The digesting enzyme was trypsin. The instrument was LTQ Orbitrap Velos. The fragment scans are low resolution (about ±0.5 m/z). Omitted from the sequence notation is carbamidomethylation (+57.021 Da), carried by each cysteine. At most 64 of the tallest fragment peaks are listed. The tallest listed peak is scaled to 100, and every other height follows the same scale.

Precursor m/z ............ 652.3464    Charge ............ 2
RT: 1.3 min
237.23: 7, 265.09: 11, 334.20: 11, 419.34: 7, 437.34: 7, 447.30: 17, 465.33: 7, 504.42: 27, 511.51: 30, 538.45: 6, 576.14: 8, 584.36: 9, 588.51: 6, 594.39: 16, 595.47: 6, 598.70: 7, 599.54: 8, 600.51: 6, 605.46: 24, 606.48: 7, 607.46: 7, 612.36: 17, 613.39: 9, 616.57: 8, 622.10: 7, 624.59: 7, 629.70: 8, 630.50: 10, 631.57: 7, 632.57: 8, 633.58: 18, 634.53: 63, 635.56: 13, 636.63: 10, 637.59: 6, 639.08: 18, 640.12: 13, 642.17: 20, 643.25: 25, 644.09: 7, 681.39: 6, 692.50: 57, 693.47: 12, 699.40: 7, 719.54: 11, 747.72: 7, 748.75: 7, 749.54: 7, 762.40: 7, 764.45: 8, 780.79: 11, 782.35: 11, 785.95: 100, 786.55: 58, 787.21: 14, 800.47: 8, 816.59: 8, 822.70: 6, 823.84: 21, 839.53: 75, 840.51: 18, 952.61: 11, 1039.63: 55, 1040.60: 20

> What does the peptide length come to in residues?
The peptide has 11 residues.

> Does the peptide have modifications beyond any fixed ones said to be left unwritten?
No reportable modification.

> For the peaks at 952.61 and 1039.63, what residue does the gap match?
Observed 87.02, residue mass 87.03, matched to serine (S).

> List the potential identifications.
YTSLFSTPFLK (prob. 99%)

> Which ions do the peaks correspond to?
839.53 [y7+], 692.50 [y6+], 1039.63 [y9+], 511.51 [y9-H2O++], 504.42 [y4+], 643.25 [prec-H2O++], 605.46 [y5+], 1040.60 [y9+ isotope], 840.51 [y7+ isotope], 612.36 [b5+], 447.30 [b4-H2O+], 594.39 [b5-H2O+], 693.47 [y6+ isotope], 334.20 [b3-H2O+], 952.61 [y8+], 782.35 [b7-H2O+], 265.09 [b2+], 613.39 [b5+ isotope], 584.36 [a5+], 800.47 [b7+], 606.48 [y5+ isotope], 699.40 [b6+], 465.33 [b4+], 237.23 [a2+], 437.34 [a4+], 681.39 [b6-H2O+], 595.47 [b5-H2O+ isotope]

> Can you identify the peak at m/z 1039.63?
m/z 1039.63 is y9+: the last 9 residues (SLFSTPFLK), charge 1+.

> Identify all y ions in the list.
y4, y5, y6, y7, y8 and y9.

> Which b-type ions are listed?
b2, b4, b5, b6 and b7.

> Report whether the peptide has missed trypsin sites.
None.